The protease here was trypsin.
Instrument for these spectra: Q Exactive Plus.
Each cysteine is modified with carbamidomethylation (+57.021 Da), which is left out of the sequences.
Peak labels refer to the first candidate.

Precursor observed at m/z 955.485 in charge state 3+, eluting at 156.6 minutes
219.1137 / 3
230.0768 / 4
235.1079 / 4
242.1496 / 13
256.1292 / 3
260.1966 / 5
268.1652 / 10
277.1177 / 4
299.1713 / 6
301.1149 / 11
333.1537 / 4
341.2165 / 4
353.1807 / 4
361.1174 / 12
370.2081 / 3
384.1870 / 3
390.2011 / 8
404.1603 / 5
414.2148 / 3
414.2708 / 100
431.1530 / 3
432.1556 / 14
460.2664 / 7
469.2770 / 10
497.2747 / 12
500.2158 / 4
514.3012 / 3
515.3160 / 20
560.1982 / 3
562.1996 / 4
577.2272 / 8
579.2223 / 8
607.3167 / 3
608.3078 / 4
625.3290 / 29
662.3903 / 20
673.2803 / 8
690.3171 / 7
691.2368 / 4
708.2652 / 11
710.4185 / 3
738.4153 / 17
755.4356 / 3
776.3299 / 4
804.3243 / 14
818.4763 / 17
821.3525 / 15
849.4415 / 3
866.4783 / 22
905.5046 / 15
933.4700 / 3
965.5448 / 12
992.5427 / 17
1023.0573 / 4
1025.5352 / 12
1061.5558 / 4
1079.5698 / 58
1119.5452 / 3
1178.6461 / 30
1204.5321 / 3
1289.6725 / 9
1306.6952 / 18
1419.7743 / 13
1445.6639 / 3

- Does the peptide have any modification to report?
  No, nothing to report.

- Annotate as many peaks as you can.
  y_2 +IK at 260.1966 | y_4 +PG at 414.2708 | y_5 +T at 515.3160 | y_6 +F at 662.3903 | y_8 +GV at 818.4763 | y_9 +S at 905.5046 | y_10 +S at 992.5427 | y_11 +S at 1079.5698 | y_12 +V at 1178.6461 | y_13 +Q at 1306.6952 | y_14 +L at 1419.7743 | b_3 +MDN at 361.1174 | b_4 +A at 432.1556 | b_5 +F at 579.2223 | b_6 +E at 708.2652 | b_7 +L at 821.3525 | b_12 at 1204.5321 | b_14 +LQ at 1445.6639 | y_11-H2O at 1061.5558 | y_13-NH3 at 1289.6725 | b_5-NH3 at 562.1996 | b_6-NH3 at 691.2368 | b_7-NH3 at 804.3243 | a_4 at 404.1603 | int(AF) at 219.1137 | int(DN) at 230.0768 | int(LQ) at 242.1496 | int(PTG) at 256.1292 | int(PGI) at 268.1652 | int(FE) at 277.1177 | int(GLQ) at 299.1713 | int(DNA) at 301.1149 | int(NAF) at 333.1537 | int(LQV) at 341.2165 | int(QLQ) at 370.2081 | int(PTGAG) at 384.1870 | int(FEL) at 390.2011 | int(QLQV) at 469.2770 | int(PTGAGL) at 497.2747

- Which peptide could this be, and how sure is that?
  MDNAFELPTGAGLQLQVSSSGVFTPGIK, probability 0.99

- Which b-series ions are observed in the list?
  b3, b4, b5, b6, b7, b12 and b14.

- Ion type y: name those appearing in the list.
  y2, y4, y5, y6, y8, y9, y10, y11, y12, y13 and y14.

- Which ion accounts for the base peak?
  For m/z 414.2708, the assignment is y_4: the last 4 residues (PGIK), charge 1+.

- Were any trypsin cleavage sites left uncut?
  It has none.